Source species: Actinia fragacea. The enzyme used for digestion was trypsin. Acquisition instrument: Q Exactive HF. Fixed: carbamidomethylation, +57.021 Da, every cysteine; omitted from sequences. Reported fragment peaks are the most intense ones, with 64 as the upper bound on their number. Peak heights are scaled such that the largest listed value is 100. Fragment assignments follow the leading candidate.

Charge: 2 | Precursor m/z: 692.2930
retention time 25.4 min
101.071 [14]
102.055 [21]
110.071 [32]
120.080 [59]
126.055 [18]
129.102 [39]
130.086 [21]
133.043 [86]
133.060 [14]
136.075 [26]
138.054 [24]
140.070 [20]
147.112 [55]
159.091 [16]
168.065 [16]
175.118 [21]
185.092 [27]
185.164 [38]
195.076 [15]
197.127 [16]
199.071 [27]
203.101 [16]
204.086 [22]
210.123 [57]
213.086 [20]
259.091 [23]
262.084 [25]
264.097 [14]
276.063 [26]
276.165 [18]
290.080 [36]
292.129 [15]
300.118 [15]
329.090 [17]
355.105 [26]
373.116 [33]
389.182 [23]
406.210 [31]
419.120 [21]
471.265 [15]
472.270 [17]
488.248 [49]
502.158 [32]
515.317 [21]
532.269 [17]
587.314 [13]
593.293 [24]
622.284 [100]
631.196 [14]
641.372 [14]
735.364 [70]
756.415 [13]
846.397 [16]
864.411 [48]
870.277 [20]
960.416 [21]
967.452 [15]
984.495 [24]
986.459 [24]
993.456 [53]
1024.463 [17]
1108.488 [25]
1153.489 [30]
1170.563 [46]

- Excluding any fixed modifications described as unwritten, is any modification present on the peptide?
  No, there is none to report.

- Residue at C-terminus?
  Lysine (K).

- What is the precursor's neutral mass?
  1382.571 Da, where the mass equals 2 times (m/z − 1.00728).

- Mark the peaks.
  147.112 [y1 +K], 406.210 [y3 +CV], 622.284 [y5 +SE], 735.364 [y6 +L], 864.411 [y7 +E], 993.456 [y8 +E], 1153.489 [y9 +C], 129.102 [y1-H2O], 130.086 [y1-NH3], 389.182 [y3-NH3], 846.397 [y7-H2O], 213.086 [b2-H2O], 373.116 [b3-H2O], 502.158 [b4-H2O], 631.196 [b5-H2O], 102.055 [a1], 203.101 [a2], 419.120 [CEE internal], 133.043 [immonium C(cam)]

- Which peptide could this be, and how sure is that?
  ETCEELSECVK
Probability correct: 0.99
Lower-ranked matches: none found

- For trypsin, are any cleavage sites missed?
  There are none.

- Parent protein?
  Cytochrome b-c1 complex subunit 6, mitochondrial-like (LOC116295505, A0A6P8HS37, Actinia tenebrosa), residues 55 to 65.

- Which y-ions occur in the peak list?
  y1, y3, y5, y6, y7, y8 and y9.

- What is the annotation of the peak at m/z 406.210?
  Identity of m/z 406.210: y3 - the last 3 residues (CVK), charge 1+.